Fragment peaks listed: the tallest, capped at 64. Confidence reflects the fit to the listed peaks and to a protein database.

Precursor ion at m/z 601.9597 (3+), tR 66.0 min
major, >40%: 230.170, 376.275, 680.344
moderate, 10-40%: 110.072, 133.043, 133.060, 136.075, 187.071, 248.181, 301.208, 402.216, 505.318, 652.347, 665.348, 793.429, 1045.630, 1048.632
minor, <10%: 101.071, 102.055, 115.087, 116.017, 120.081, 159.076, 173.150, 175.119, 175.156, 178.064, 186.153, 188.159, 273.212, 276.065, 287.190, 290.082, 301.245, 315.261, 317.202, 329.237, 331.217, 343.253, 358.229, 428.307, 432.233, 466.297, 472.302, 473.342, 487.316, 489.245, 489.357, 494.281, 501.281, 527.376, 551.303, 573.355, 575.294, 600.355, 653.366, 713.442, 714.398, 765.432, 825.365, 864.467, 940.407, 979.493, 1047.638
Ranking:
1) (+229.16)-TYGELADC(+57.02)C(+57.02)EK(+229.16) | 99%
Elemental formula: C70[13C]8H124N16[15N]2O26S2 | Monoisotopic mass: 1802.8585 Da | Matched intensity: 54% | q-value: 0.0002 | Protein match: Albumin (ALB, P35747) | Residues: 107-117 | Observed mass: 1802.857 Da
Matched peaks: 102.06 is Imm-E, 133.04 is Imm-C(cam), 136.08 is Imm-Y, 230.17 is intact tag, 331.22 is b1+, 376.28 is y1+, 494.28 is b2+, 505.32 is y2+, 551.30 is b3+, 652.35 is a4+, 665.35 is y3+, 680.34 is b4+, 765.43 is a5+, 793.43 is b5+, 864.47 is b6+, 940.41 is y5+, 979.49 is b7+

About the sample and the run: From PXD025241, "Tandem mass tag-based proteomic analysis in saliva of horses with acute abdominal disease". Organism: Equus caballus. Sample conditions: material: saliva; mixed conditions: acute abdominal disease and healthy horses with pooled internal standard. Protein cleavage by trypsin. Data acquired on Q Exactive Plus.